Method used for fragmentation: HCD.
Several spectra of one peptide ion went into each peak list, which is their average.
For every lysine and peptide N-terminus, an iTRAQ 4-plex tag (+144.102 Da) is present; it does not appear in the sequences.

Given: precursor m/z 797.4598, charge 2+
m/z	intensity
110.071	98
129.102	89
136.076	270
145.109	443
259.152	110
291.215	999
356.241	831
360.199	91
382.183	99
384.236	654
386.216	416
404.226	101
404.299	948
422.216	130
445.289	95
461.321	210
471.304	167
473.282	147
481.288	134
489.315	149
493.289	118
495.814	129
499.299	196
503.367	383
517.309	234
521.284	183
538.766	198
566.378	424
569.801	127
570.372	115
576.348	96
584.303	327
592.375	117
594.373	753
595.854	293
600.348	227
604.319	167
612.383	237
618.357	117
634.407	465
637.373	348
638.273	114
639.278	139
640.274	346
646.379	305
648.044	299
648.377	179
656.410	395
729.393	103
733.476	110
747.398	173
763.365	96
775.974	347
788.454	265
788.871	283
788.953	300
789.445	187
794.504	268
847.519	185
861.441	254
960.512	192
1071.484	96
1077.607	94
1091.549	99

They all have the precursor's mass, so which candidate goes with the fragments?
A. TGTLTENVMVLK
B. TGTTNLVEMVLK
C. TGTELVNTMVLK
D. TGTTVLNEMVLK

A, sequence TGTLTENVMVLK. Compare the matched b and y ions: 16 for A, 9 for B, 9 for C and 10 for D.

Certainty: 99%
Annotation:
291.22 y1
404.30 y2
503.37 y3
634.41 y4
733.48 y5
847.52 y6
1077.61 y8
595.85 y9²⁺
646.38 y10²⁺
404.23 b3
517.31 b4
618.36 b5
747.40 b6
861.44 b7
960.51 b8
1091.55 b9
637.37 y10-H2O²⁺
386.22 b3-H2O
499.30 b4-H2O
600.35 b5-H2O
729.39 b6-H2O
489.32 a4
788.45 parent-H2O²⁺
788.95 parent-NH3²⁺
145.11 intact tag
789.45 parent-NH3²⁺ M+1